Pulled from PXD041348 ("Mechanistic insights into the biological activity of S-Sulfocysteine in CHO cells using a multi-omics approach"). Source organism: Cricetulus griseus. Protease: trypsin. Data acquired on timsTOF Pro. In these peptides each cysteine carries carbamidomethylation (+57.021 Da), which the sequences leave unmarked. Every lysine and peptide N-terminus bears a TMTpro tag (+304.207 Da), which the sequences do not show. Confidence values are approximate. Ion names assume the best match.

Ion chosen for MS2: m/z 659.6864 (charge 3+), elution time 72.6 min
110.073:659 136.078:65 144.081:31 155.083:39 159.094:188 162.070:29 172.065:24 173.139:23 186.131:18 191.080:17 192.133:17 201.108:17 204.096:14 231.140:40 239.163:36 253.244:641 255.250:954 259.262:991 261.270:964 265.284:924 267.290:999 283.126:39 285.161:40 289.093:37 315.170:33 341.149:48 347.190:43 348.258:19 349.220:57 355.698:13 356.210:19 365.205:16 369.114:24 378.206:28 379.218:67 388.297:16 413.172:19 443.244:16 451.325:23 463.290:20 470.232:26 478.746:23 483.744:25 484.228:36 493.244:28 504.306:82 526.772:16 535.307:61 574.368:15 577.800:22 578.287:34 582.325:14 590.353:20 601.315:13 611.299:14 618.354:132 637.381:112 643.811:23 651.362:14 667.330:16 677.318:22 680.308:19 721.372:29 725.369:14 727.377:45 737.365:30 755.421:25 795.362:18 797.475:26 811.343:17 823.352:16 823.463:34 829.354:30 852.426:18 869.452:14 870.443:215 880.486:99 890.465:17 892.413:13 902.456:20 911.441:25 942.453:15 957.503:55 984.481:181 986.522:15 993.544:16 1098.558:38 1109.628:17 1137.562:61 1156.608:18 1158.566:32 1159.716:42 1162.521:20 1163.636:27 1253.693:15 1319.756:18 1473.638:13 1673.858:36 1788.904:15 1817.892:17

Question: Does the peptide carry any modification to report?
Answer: No, none to report.

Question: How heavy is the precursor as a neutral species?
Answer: Using (m/z − 1.00728) × 3, the mass is 1976.037 Da.

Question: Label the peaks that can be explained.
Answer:
451.325,y1 +K
637.381,y3 +GE
823.463,y4 +W
880.486,y5 +G
737.365,y10 2+
504.306,b2 +AQ
618.354,b3 +N
755.421,b4 +H
378.206,b4 2+
870.443,b5 +D
984.481,b6 +N
577.800,b8 2+ +LG
601.315,b3-NH3
852.426,b5-H2O
483.744,b6-H2O 2+
484.228,b6-NH3 2+
1137.562,b8-NH3
348.258,a1
590.353,a3
110.073,imm H
159.094,imm W

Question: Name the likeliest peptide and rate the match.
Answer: AQNHDNLGWGEK
Confidence: high
Competing matches: none

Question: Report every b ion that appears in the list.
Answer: b2, b3, b4, b5, b6 and b8.